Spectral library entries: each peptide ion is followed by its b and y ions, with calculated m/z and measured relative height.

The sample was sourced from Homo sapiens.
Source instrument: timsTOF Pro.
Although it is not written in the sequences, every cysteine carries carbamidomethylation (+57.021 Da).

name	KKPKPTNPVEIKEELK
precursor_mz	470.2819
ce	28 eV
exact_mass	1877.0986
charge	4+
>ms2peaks
1) 646.377, 1.000 y5
2) 518.282, 0.600 y4
3) 397.748, 0.571 b7^2
4) 446.274, 0.494 b8^2
5) 650.361, 0.477 y11^2
6) 888.504, 0.477 y7
7) 579.398, 0.424 b5
8) 354.250, 0.412 b3
9) 444.755, 0.406 y7^2
10) 680.445, 0.394 b6
11) 560.330, 0.353 b10^2
12) 494.290, 0.318 y8^2
13) 616.872, 0.312 b11^2
14) 495.808, 0.306 b9^2
15) 1084.625, 0.282 y9
16) 482.345, 0.271 b4
17) 260.197, 0.229 y2
18) 745.440, 0.229 b13^2
19) 389.239, 0.200 y3
20) 794.488, 0.171 b7
21) 698.888, 0.153 y12^2
22) 759.461, 0.135 y6
23) 542.816, 0.076 y9^2
24) 599.838, 0.065 y10^2
25) 987.572, 0.065 y8

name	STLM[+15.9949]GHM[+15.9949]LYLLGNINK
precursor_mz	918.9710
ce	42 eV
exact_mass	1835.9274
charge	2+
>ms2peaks
1) 545.304, 1.000 y5
2) 488.283, 0.975 y4
3) 1194.655, 0.862 y10
4) 449.206, 0.700 b4
5) 302.171, 0.663 b3
6) 261.156, 0.562 y2
7) 1047.620, 0.513 y9
8) 1349.659, 0.475 b12
9) 643.287, 0.387 b6
10) 1388.735, 0.363 y12
11) 771.472, 0.350 y7
12) 790.322, 0.275 b7
13) 658.388, 0.262 y6
14) 934.536, 0.125 y8

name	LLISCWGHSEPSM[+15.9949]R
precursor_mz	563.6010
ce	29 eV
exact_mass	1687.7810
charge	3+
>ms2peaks
1) 631.756, 1.000 y10^2
2) 675.272, 0.927 y11^2
3) 731.814, 0.927 y12^2
4) 722.314, 0.915 y6
5) 458.701, 0.902 y8^2
6) 506.239, 0.890 y4
7) 788.356, 0.805 y13^2
8) 859.373, 0.805 y7
9) 430.190, 0.756 y7^2
10) 551.740, 0.622 y9^2
11) 635.282, 0.598 y5
12) 427.292, 0.561 b4
13) 916.394, 0.549 y8
14) 1102.474, 0.537 y9
15) 409.186, 0.439 y3
16) 227.175, 0.317 b2
17) 322.154, 0.305 y2
18) 340.259, 0.268 b3

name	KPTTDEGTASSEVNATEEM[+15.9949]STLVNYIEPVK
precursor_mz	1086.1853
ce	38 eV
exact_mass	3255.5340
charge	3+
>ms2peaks
1) 862.467, 1.000 y7
2) 343.234, 0.908 y3
3) 1091.533, 0.869 y19^2
4) 1074.619, 0.776 y9
5) 1393.140, 0.750 b26^2
6) 472.277, 0.684 y4
7) 1091.968, 0.684 b21^2
8) 920.456, 0.631 y16^2
9) 1262.699, 0.619 y11
10) 748.424, 0.566 y6
11) 1148.510, 0.553 b22^2
12) 961.535, 0.540 y8
13) 543.277, 0.513 b5
14) 997.928, 0.395 b19^2
15) 1198.044, 0.395 b23^2
16) 1255.066, 0.329 b24^2
17) 585.361, 0.303 y5
18) 769.892, 0.263 y13^2
19) 1204.533, 0.145 b12

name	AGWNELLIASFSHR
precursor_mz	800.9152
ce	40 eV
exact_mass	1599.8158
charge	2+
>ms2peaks
1) 704.347, 1.000 y6
2) 817.432, 0.826 y7
3) 633.310, 0.675 y5
4) 558.231, 0.550 b5
5) 930.516, 0.512 y8
6) 429.188, 0.317 b4
7) 399.210, 0.209 y3
8) 671.315, 0.203 b6
9) 546.278, 0.191 y4
10) 315.145, 0.149 b3
11) 1043.600, 0.130 y9
12) 784.399, 0.116 b7
13) 968.520, 0.094 b9
14) 312.178, 0.084 y2
15) 1172.642, 0.072 y10
16) 1286.685, 0.069 y11
17) 897.483, 0.067 b8

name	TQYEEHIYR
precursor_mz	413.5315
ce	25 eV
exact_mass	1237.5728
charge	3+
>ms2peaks
1) 588.325, 1.000 y4
2) 717.368, 0.726 y5
3) 451.266, 0.518 y3
4) 294.666, 0.502 y4^2
5) 338.182, 0.446 y2
6) 359.188, 0.378 y5^2
7) 394.664, 0.373 b6^2
8) 505.241, 0.301 y7^2
9) 846.410, 0.275 y6
10) 423.709, 0.254 y6^2

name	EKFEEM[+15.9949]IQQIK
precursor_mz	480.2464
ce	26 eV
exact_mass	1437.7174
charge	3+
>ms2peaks
1) 516.314, 1.000 y4
2) 453.242, 0.696 y7^2
3) 405.671, 0.487 b6^2
4) 405.213, 0.432 b3
5) 388.255, 0.419 y3
6) 591.297, 0.385 y9^2
7) 629.398, 0.250 y5
8) 776.433, 0.203 y6
9) 663.298, 0.189 b5
10) 810.334, 0.162 b6
11) 534.256, 0.074 b4

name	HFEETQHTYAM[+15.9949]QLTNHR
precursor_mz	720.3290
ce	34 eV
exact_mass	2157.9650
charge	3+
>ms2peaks
1) 527.268, 1.000 y4
2) 543.220, 0.907 b4
3) 622.770, 0.784 b10^2
4) 772.326, 0.599 b6
5) 937.926, 0.586 y15^2
6) 505.720, 0.574 b8^2
7) 758.360, 0.531 y12^2
8) 768.411, 0.469 y6
9) 285.135, 0.463 b2
10) 640.353, 0.438 y5
11) 414.177, 0.401 b3
12) 493.745, 0.401 y8^2
13) 873.405, 0.389 y14^2
14) 915.447, 0.383 y7
15) 312.178, 0.370 y2
16) 455.196, 0.358 b7^2
17) 644.267, 0.358 b5
18) 694.330, 0.358 y11^2
19) 1149.547, 0.352 y9
20) 625.801, 0.346 y10^2
21) 1011.460, 0.333 y16^2
22) 587.252, 0.309 b9^2
23) 1387.654, 0.290 y11
24) 696.288, 0.271 b11^2
25) 986.484, 0.216 y8
26) 909.385, 0.179 b7
27) 808.884, 0.167 y13^2
28) 426.221, 0.161 y3
29) 760.317, 0.148 b12^2
30) 1250.595, 0.068 y10

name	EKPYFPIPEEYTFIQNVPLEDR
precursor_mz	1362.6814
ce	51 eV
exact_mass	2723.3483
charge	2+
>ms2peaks
1) 629.325, 1.000 y5
2) 518.261, 0.753 b4
3) 665.329, 0.616 b5
4) 290.146, 0.548 y2
5) 875.466, 0.445 b7
6) 1101.562, 0.397 b9
7) 1083.579, 0.370 y9
8) 532.273, 0.356 y4
9) 970.495, 0.349 y8
10) 728.394, 0.322 y6
11) 355.198, 0.308 b3
12) 842.437, 0.288 y7
13) 762.382, 0.171 b6
14) 1494.759, 0.164 y12
15) 1230.648, 0.103 y10
16) 1331.695, 0.089 y11